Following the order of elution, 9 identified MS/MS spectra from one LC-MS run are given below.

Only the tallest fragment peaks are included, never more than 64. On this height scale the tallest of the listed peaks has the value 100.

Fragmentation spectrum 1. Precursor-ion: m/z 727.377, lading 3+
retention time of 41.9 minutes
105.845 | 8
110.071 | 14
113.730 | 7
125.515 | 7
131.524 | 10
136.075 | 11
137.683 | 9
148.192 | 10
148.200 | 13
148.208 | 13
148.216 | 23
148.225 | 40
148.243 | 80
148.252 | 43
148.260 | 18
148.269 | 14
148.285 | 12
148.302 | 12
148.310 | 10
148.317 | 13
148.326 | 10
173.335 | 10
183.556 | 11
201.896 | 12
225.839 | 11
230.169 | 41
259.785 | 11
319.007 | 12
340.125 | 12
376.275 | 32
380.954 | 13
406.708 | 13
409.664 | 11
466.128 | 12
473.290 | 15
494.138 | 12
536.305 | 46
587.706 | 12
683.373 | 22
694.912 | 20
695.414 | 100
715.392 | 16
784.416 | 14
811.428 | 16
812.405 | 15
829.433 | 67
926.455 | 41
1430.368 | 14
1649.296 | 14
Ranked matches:
- K(tmt)DGGQNPSQLDQFC(cam)K(tmt) (probable, 95%)
What each peak is: {"376.275": "y1 +K(tmt)", "536.305": "y2 +C(cam)", "683.373": "y3 +F", "811.428": "y4 +Q", "926.455": "y5 +D", "473.290": "b2 +K(tmt)D", "715.392": "b5 +GGQ", "829.433": "b6 +N", "812.405": "b6-NH3", "406.708": "b6-NH3++", "230.169": "intact tag"}

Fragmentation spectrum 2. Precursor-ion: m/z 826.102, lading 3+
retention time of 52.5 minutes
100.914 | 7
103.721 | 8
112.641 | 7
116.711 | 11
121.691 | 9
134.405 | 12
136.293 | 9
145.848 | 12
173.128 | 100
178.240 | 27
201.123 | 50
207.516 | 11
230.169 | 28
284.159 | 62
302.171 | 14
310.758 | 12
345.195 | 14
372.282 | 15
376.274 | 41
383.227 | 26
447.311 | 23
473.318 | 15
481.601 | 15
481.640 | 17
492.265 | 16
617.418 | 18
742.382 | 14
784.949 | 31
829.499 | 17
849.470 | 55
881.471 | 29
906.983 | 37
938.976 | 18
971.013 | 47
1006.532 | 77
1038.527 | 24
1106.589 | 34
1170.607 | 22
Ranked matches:
- SITVAQDEGIRPNTTM(ox)EGLAK(tmt) (probable, 90%)
What each peak is: {"376.274": "y1 +K(tmt)", "447.311": "y2 +A", "617.418": "y4 +GL", "881.471": "y14++", "938.976": "y15++ +D", "1038.527": "y17++ +AQ", "201.123": "b2 +SI", "302.171": "b3 +T", "1170.607": "b11", "829.499": "y6-CH4SO", "849.470": "y14-CH4SO++", "906.983": "y15-CH4SO++", "1006.532": "y17-CH4SO++", "284.159": "b3-H2O", "383.227": "b4-H2O", "173.128": "a2", "230.169": "intact tag"}

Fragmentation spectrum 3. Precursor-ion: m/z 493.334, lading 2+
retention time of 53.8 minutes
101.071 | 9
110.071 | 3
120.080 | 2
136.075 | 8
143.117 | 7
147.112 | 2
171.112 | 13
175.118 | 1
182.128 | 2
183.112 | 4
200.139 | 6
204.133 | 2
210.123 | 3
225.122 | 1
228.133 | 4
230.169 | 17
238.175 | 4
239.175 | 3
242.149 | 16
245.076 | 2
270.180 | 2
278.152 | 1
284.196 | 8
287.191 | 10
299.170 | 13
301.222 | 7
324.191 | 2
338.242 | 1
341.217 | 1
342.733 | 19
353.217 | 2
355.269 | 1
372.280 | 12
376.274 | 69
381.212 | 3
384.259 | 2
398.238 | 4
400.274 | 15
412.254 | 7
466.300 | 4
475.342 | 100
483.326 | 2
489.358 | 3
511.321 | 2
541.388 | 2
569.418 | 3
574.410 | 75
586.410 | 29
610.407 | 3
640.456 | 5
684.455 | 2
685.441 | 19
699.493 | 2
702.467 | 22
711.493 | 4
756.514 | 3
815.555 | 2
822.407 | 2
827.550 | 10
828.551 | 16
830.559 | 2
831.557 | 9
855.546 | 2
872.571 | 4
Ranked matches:
- LGLQVVK(tmt) (secure, 99%)
What each peak is: {"376.274": "y1 +K(tmt)", "475.342": "y2 +V", "574.410": "y3 +V", "702.467": "y4 +Q", "815.555": "y5 +L", "872.571": "y6 +G", "171.112": "b2 +LG", "284.196": "b3 +L", "412.254": "b4 +Q", "511.321": "b5 +V", "684.455": "y4-H2O", "685.441": "y4-NH3", "855.546": "y6-NH3", "143.117": "a2", "384.259": "a4", "483.326": "a5", "200.139": "QV-CO internal", "228.133": "QV internal", "242.149": "LQ internal", "299.170": "GLQ internal", "341.217": "LQV internal", "398.238": "GLQV internal", "101.071": "imm(Q)", "230.169": "intact tag"}

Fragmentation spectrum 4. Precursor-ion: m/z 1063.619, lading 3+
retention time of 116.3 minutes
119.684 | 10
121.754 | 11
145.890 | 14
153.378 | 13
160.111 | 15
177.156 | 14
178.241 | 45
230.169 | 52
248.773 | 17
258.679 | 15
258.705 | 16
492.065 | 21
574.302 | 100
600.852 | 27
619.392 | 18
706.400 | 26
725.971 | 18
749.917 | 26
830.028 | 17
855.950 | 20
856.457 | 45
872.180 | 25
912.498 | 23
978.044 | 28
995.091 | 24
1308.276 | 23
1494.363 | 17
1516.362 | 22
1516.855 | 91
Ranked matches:
- (tmt)-TQDPTK(tmt)APNSPDILEIEFK(tmt)K(tmt) via the M+1 peak (probable, 90%)
What each peak is: {"872.180": "y17+++", "574.302": "b3 +(tmt)-TQD", "600.852": "b7++", "706.400": "b9++ +PN", "749.917": "b10++ +S", "855.950": "b12++ +PD", "912.498": "b13++ +I", "230.169": "intact tag", "856.457": "b12++ M+1"}

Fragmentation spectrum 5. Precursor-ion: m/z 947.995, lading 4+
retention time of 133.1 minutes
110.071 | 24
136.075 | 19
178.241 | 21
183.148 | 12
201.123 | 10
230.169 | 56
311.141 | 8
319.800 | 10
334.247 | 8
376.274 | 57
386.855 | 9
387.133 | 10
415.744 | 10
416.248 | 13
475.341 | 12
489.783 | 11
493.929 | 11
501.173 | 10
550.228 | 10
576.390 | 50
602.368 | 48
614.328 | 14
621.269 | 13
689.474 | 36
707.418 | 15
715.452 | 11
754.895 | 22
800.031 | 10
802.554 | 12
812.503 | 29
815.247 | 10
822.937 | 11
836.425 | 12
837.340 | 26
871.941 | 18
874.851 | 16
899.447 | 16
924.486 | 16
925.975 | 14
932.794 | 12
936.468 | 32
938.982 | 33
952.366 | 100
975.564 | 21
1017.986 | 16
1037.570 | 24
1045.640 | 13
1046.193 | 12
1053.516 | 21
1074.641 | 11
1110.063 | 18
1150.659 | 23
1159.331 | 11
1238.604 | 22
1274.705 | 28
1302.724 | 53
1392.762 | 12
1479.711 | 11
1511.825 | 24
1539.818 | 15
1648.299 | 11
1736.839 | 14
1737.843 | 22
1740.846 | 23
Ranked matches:
- (tmt)-GDRVFTTSTISGGYAEYALAADHTVYPLPEK(tmt) via the M+1 peak (probable, 90%)
What each peak is: {"376.274": "y1 +K(tmt)", "602.368": "y3 +PE", "715.452": "y4 +L", "812.503": "y5 +P", "975.564": "y6 +Y", "1074.641": "y7 +V", "754.895": "b13++", "836.425": "b14++ +Y", "871.941": "b15++ +A", "936.468": "b16++ +E", "1017.986": "b17++ +Y", "1053.516": "b18++ +A", "1110.063": "b19++ +L", "1238.604": "b22++ +AAD", "1479.711": "b26-H2O++", "110.071": "imm(H)", "136.075": "imm(Y)", "230.169": "intact tag"}

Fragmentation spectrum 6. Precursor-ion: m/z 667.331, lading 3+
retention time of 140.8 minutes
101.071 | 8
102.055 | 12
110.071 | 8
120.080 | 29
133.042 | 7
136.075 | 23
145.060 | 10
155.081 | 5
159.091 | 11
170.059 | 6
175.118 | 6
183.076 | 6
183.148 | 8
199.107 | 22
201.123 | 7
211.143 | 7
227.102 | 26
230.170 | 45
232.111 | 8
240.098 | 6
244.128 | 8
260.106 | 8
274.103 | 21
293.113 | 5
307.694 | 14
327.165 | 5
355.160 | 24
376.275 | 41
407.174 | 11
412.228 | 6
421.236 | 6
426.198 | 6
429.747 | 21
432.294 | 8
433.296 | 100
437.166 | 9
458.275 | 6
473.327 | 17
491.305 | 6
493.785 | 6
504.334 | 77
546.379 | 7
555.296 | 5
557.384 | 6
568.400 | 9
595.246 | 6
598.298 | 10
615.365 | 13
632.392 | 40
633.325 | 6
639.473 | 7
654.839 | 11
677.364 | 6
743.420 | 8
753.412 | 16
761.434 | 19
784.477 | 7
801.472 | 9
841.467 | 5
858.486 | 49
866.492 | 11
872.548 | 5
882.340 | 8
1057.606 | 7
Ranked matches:
- SGEYWC(cam)VFLPEQAGK(tmt) (secure, 99%)
What each peak is: {"376.275": "y1 +K(tmt)", "433.296": "y2 +G", "504.334": "y3 +A", "632.392": "y4 +Q", "761.434": "y5 +E", "858.486": "y6 +P", "429.747": "y6++", "145.060": "b2 +SG", "274.103": "b3 +E", "437.166": "b4 +Y", "882.340": "b7 +WC(cam)V", "615.365": "y4-NH3", "743.420": "y5-H2O", "841.467": "y6-NH3", "421.236": "y6-NH3++", "183.148": "LP-CO internal", "199.107": "PE-CO internal", "211.143": "LP internal", "227.102": "PE internal", "232.111": "C(cam)V-CO internal", "260.106": "C(cam)V internal", "293.113": "EY internal", "355.160": "PEQ internal", "407.174": "C(cam)VF internal", "426.198": "PEQA internal", "101.071": "imm(Q)", "102.055": "imm(E)", "120.080": "imm(F)", "133.042": "imm(C(cam))", "136.075": "imm(Y)", "159.091": "imm(W)", "230.170": "intact tag"}

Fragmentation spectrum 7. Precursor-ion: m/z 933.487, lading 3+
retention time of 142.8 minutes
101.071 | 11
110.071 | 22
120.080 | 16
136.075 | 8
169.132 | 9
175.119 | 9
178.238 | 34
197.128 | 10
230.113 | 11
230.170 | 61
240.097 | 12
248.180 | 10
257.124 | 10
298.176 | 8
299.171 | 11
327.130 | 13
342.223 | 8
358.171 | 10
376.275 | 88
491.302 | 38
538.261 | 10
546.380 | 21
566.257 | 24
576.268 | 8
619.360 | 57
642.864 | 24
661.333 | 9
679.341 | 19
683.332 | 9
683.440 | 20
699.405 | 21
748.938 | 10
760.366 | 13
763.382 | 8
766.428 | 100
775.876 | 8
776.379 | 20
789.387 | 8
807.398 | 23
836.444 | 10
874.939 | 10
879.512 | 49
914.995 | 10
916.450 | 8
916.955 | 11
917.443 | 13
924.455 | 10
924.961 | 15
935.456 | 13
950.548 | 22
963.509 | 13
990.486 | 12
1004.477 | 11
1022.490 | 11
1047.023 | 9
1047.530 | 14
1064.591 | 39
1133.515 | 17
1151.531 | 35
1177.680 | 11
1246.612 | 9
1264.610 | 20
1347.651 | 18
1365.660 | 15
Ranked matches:
- EAVEHLQQSELTQQLNALFQDK(tmt) (secure, 99%)
What each peak is: {"376.275": "y1 +K(tmt)", "491.302": "y2 +D", "619.360": "y3 +Q", "766.428": "y4 +F", "879.512": "y5 +L", "950.548": "y6 +A", "1064.591": "y7 +N", "1177.680": "y8 +L", "566.257": "b5", "679.341": "b6 +L", "807.398": "b7 +Q", "935.456": "b8 +Q", "1022.490": "b9 +S", "1151.531": "b10 +E", "576.268": "b10++", "1264.610": "b11 +L", "1365.660": "b12 +T", "683.332": "b12++", "924.961": "b16++", "661.333": "b6-H2O", "789.387": "b7-H2O", "917.443": "b8-H2O", "1004.477": "b9-H2O", "1133.515": "b10-H2O", "1246.612": "b11-H2O", "1347.651": "b12-H2O", "916.450": "b16-NH3++", "538.261": "a5", "230.113": "TQ internal", "257.124": "QQ internal", "299.171": "LNA internal", "358.171": "TQQ internal", "101.071": "imm(Q)", "110.071": "imm(H)", "120.080": "imm(F)", "230.170": "intact tag", "916.955": "b16-NH3++ M+1"}

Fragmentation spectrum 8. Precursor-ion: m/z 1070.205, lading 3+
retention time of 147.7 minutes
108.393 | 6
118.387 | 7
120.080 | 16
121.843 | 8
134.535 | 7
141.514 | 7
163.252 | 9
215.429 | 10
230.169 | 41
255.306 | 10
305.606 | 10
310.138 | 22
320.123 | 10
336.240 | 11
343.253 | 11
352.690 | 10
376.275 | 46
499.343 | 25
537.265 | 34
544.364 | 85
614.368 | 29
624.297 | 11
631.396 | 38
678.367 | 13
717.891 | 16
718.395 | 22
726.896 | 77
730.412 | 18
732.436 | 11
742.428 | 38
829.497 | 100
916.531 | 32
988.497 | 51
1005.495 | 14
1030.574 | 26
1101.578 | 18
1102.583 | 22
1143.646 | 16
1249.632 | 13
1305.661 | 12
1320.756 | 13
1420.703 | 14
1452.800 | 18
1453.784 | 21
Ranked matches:
- (tmt)-LGVDQMDLFGDM(ox)STPPDLNSPTSPAK(tmt) via the M+1 peak (secure, 99%)
What each peak is: {"376.275": "y1 +K(tmt)", "544.364": "y3 +PA", "631.396": "y4 +S", "732.436": "y5 +T", "829.497": "y6 +P", "916.531": "y7 +S", "1030.574": "y8 +N", "1143.646": "y9 +L", "678.367": "y11++ +PD", "1452.800": "y12 +P", "726.896": "y12++", "343.253": "b1 +(tmt)-L", "499.343": "b3 +GV", "614.368": "b4 +D", "742.428": "b5 +Q", "988.497": "b7 +MD", "1101.578": "b8 +L", "1305.661": "b10 +FG", "1420.703": "b11 +D", "717.891": "y12-H2O++", "310.138": "PPD internal", "320.123": "FGD internal", "537.265": "PPDLN internal", "624.297": "PPDLNS internal", "120.080": "imm(F)", "230.169": "intact tag", "718.395": "y12-H2O++ M+1", "1102.583": "b8 M+1"}

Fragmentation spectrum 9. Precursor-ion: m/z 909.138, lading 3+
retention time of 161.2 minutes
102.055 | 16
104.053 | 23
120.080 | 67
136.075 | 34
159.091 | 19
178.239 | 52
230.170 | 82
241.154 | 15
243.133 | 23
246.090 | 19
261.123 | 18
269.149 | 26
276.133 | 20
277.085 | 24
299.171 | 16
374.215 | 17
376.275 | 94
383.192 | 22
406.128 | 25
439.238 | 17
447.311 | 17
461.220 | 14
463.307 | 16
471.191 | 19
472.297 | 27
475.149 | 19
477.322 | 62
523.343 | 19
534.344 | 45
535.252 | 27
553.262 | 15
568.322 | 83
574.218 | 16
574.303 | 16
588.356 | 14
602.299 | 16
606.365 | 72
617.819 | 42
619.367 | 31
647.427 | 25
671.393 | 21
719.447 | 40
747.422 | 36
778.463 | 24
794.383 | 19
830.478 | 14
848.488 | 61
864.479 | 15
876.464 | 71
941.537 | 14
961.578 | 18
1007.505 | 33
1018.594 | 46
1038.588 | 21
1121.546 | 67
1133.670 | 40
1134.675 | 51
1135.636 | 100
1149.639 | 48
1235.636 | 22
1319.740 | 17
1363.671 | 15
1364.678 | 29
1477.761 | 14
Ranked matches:
- M(ox)EESVIQGLFQQGLMGIEIETK(tmt) (secure, 99%)
What each peak is: {"376.275": "y1 +K(tmt)", "477.322": "y2 +T", "606.365": "y3 +E", "719.447": "y4 +I", "848.488": "y5 +E", "961.578": "y6 +I", "1018.594": "y7 +G", "1149.639": "y8 +M", "1319.740": "y10 +GL", "277.085": "b2 +M(ox)E", "406.128": "b3 +E", "588.356": "y3-H2O", "830.478": "y5-H2O", "475.149": "b4-H2O", "574.218": "b5-H2O", "299.171": "IQG internal", "102.055": "imm(E)", "104.053": "imm(M)", "120.080": "imm(F)", "230.170": "intact tag"}

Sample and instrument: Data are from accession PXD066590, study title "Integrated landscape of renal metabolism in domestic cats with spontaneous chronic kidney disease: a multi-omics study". Sample origin: Felis catus. Sample details: material: kidney cortex. Digestion enzyme: trypsin. For these measurements the instrument was Orbitrap Fusion Lumos.